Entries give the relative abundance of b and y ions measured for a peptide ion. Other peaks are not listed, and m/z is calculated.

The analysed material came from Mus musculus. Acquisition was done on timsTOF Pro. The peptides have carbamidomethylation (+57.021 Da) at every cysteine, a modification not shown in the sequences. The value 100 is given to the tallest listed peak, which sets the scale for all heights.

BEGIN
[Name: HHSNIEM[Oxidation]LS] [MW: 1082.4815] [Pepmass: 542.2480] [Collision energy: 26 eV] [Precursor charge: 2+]
m/z: 362.1571; int: 84; assignment: b3+
m/z: 366.1693; int: 52; assignment: y3+
m/z: 476.2000; int: 84; assignment: b4+
m/z: 495.2119; int: 100; assignment: y4+
m/z: 589.2841; int: 48; assignment: b5+
m/z: 608.2960; int: 53; assignment: y5+
m/z: 718.3267; int: 68; assignment: b6+
m/z: 865.3621; int: 78; assignment: b7+
m/z: 978.4462; int: 28; assignment: b8+
END

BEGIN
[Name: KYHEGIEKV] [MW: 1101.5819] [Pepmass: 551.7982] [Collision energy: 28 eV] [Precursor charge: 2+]
m/z: 375.2238; int: 30; assignment: y3+
m/z: 429.2245; int: 54; assignment: b3+
m/z: 488.3079; int: 24; assignment: y4+
m/z: 545.3293; int: 30; assignment: y5+
m/z: 558.2671; int: 44; assignment: b4+
m/z: 615.2885; int: 12; assignment: b5+
m/z: 674.3719; int: 38; assignment: y6+
m/z: 728.3726; int: 36; assignment: b6+
m/z: 811.4308; int: 37; assignment: y7+
m/z: 857.4152; int: 100; assignment: b7+
m/z: 974.4942; int: 23; assignment: y8+
m/z: 985.5101; int: 36; assignment: b8+
END

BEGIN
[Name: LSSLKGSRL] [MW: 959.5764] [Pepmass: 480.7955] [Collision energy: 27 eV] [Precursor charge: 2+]
m/z: 375.2350; int: 13; assignment: y3+
m/z: 401.2395; int: 7; assignment: b4+
m/z: 432.2565; int: 72; assignment: y4+
m/z: 529.3344; int: 2; assignment: b5+
m/z: 560.3515; int: 100; assignment: y5+
m/z: 586.3559; int: 4; assignment: b6+
m/z: 673.3879; int: 6; assignment: b7+
m/z: 673.4355; int: 43; assignment: y6+
m/z: 760.4676; int: 53; assignment: y7+
m/z: 829.4890; int: 7; assignment: b8+
m/z: 847.4996; int: 32; assignment: y8+
END

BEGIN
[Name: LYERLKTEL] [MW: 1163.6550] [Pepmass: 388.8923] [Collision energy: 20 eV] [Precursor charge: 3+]
m/z: 380.2398; int: 19; assignment: y6++
m/z: 402.2423; int: 18; assignment: b6++
m/z: 444.7611; int: 27; assignment: y7++
m/z: 452.7662; int: 26; assignment: b7++
m/z: 517.2875; int: 28; assignment: b8++
m/z: 526.2928; int: 100; assignment: y8++
m/z: 562.2984; int: 4; assignment: b4+
m/z: 603.3712; int: 9; assignment: y5+
m/z: 675.3824; int: 4; assignment: b5+
m/z: 759.4723; int: 12; assignment: y6+
m/z: 803.4774; int: 9; assignment: b6+
m/z: 888.5149; int: 9; assignment: y7+
END

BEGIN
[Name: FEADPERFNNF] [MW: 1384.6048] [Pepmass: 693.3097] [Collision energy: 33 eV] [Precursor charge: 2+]
m/z: 348.1554; int: 30; assignment: b3+
m/z: 463.1823; int: 21; assignment: b4+
m/z: 541.2405; int: 37; assignment: y4+
m/z: 697.3416; int: 41; assignment: y5+
m/z: 826.3842; int: 50; assignment: y6+
m/z: 845.3788; int: 14; assignment: b7+
m/z: 923.4370; int: 100; assignment: y7+
m/z: 1038.4640; int: 24; assignment: y8+
END

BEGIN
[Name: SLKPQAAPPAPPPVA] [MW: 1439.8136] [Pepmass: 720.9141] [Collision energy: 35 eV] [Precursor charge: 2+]
m/z: 329.2183; int: 30; assignment: b3+
m/z: 383.2289; int: 56; assignment: y4+
m/z: 426.2711; int: 37; assignment: b4+
m/z: 480.2816; int: 100; assignment: y5+
m/z: 625.3668; int: 14; assignment: b6+
m/z: 648.3715; int: 25; assignment: y7+
m/z: 696.4039; int: 31; assignment: b7+
m/z: 745.4243; int: 73; assignment: y8+
m/z: 793.4567; int: 15; assignment: b8+
m/z: 816.4614; int: 19; assignment: y9+
m/z: 890.5094; int: 24; assignment: b9+
m/z: 961.5466; int: 45; assignment: b10+
m/z: 1058.5994; int: 19; assignment: b11+
END

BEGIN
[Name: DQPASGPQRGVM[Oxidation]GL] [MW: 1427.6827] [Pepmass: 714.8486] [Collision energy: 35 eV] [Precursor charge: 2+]
m/z: 336.1588; int: 45; assignment: y3+
m/z: 341.1456; int: 66; assignment: b3+
m/z: 412.1827; int: 75; assignment: b4+
m/z: 435.2272; int: 45; assignment: y4+
m/z: 499.2147; int: 66; assignment: b5+
m/z: 556.2361; int: 60; assignment: b6+
m/z: 648.3497; int: 51; assignment: y6+
m/z: 776.4083; int: 34; assignment: y7+
m/z: 781.3475; int: 63; assignment: b8+
m/z: 873.4611; int: 46; assignment: y8+
m/z: 930.4825; int: 100; assignment: y9+
m/z: 937.4486; int: 37; assignment: b9+
m/z: 1017.5146; int: 71; assignment: y10+
m/z: 1088.5518; int: 33; assignment: y11+
m/z: 1093.5385; int: 45; assignment: b11+
END

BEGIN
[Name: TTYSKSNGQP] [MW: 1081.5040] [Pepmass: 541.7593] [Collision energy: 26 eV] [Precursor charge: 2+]
m/z: 453.1980; int: 100; assignment: b4+
m/z: 502.2256; int: 59; assignment: y5+
m/z: 581.2930; int: 98; assignment: b5+
m/z: 630.3206; int: 48; assignment: y6+
m/z: 717.3526; int: 56; assignment: y7+
m/z: 782.3679; int: 78; assignment: b7+
m/z: 839.3893; int: 41; assignment: b8+
m/z: 880.4159; int: 38; assignment: y8+
m/z: 967.4479; int: 57; assignment: b9+
m/z: 981.4636; int: 17; assignment: y9+
END

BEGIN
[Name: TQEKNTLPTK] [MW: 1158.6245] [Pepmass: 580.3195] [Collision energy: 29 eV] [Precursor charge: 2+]
m/z: 345.2133; int: 92; assignment: y3+
m/z: 458.2973; int: 97; assignment: y4+
m/z: 559.3450; int: 37; assignment: y5+
m/z: 601.2940; int: 100; assignment: b5+
m/z: 673.3879; int: 37; assignment: y6+
m/z: 702.3417; int: 87; assignment: b6+
m/z: 801.4829; int: 16; assignment: y7+
m/z: 815.4258; int: 65; assignment: b7+
m/z: 912.4785; int: 35; assignment: b8+
m/z: 930.5255; int: 40; assignment: y8+
END

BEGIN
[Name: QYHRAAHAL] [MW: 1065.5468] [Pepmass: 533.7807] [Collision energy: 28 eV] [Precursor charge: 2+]
m/z: 340.1979; int: 100; assignment: y3+
m/z: 411.2350; int: 32; assignment: y4+
m/z: 429.1881; int: 32; assignment: b3+
m/z: 482.2722; int: 43; assignment: y5+
m/z: 585.2892; int: 29; assignment: b4+
m/z: 638.3733; int: 31; assignment: y6+
m/z: 656.3263; int: 80; assignment: b5+
m/z: 727.3635; int: 96; assignment: b6+
m/z: 775.4322; int: 50; assignment: y7+
m/z: 864.4224; int: 33; assignment: b7+
m/z: 938.4955; int: 25; assignment: y8+
END

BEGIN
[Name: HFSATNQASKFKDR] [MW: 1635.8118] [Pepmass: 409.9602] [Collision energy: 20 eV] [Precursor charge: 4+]
m/z: 372.1666; int: 73; assignment: b3+
m/z: 418.2408; int: 44; assignment: y3+
m/z: 426.2403; int: 35; assignment: y7++
m/z: 443.2037; int: 100; assignment: b4+
m/z: 490.2696; int: 48; assignment: y8++
m/z: 544.2514; int: 31; assignment: b5+
m/z: 547.2911; int: 64; assignment: y9++
m/z: 565.3093; int: 52; assignment: y4+
m/z: 597.8149; int: 46; assignment: y10++
m/z: 658.2944; int: 35; assignment: b6+
m/z: 693.4042; int: 42; assignment: y5+
m/z: 780.4363; int: 26; assignment: y6+
m/z: 786.3529; int: 62; assignment: b7+
m/z: 851.4734; int: 14; assignment: y7+
m/z: 944.4221; int: 47; assignment: b9+
END

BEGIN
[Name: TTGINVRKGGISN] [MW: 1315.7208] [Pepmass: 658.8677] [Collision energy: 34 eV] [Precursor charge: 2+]
m/z: 447.2198; int: 12; assignment: y5+
m/z: 487.2511; int: 60; assignment: b5+
m/z: 575.3148; int: 73; assignment: y6+
m/z: 586.3195; int: 75; assignment: b6+
m/z: 731.4158; int: 94; assignment: y7+
m/z: 742.4206; int: 39; assignment: b7+
m/z: 830.4843; int: 32; assignment: y8+
m/z: 870.5156; int: 57; assignment: b8+
m/z: 927.5370; int: 34; assignment: b9+
m/z: 944.5272; int: 94; assignment: y9+
m/z: 984.5585; int: 13; assignment: b10+
m/z: 1057.6113; int: 100; assignment: y10+
m/z: 1097.6426; int: 48; assignment: b11+
END

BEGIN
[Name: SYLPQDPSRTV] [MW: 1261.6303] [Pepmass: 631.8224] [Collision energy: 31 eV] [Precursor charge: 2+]
m/z: 364.1867; int: 21; assignment: b3+
m/z: 375.2350; int: 28; assignment: y3+
m/z: 461.2395; int: 14; assignment: b4+
m/z: 462.2671; int: 20; assignment: y4+
m/z: 559.3198; int: 59; assignment: y5+
m/z: 674.3468; int: 18; assignment: y6+
m/z: 704.3250; int: 15; assignment: b6+
m/z: 802.4053; int: 35; assignment: y7+
m/z: 899.4581; int: 100; assignment: y8+
m/z: 1012.5422; int: 9; assignment: y9+
m/z: 1044.5109; int: 19; assignment: b9+
END

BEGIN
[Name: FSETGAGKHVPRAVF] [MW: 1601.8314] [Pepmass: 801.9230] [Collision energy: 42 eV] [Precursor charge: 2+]
m/z: 522.2195; int: 69; assignment: b5+
m/z: 589.3456; int: 80; assignment: y5+
m/z: 688.4141; int: 46; assignment: y6+
m/z: 778.3730; int: 59; assignment: b8+
m/z: 825.4730; int: 100; assignment: y7+
m/z: 953.5679; int: 54; assignment: y8+
m/z: 1010.5894; int: 47; assignment: y9+
m/z: 1014.5003; int: 22; assignment: b10+
END